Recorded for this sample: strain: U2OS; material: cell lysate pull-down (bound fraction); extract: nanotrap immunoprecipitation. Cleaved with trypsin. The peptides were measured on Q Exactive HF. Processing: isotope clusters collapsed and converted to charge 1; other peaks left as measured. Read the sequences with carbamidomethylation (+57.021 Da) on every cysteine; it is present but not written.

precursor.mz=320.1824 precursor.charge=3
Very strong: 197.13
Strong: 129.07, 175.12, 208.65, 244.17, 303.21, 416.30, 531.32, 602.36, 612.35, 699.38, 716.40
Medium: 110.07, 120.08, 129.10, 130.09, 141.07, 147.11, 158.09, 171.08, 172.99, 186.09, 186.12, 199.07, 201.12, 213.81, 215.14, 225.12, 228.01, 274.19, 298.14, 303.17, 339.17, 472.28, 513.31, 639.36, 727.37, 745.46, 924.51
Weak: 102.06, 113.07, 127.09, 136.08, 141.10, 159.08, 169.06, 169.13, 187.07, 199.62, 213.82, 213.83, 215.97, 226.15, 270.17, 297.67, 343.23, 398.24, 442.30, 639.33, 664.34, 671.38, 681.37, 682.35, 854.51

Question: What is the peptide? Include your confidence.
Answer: QEVADLRK
Reliability: very likely

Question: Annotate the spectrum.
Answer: 147.11 y1, 303.21 y2, 416.30 y3, 208.65 y3 2+, 531.32 y4, 602.36 y5, 129.10 y1-H2O, 130.09 y1-NH3, 513.31 y4-H2O, 339.17 b3-H2O, 102.06 imm(E)

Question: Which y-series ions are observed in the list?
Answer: y1, y2, y3, y4 and y5.

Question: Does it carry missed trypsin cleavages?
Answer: Missed cleavages: 1; C-terminal to R7.

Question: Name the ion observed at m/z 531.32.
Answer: m/z 531.32, ion y4, the last 4 residues (DLRK), charge 1+.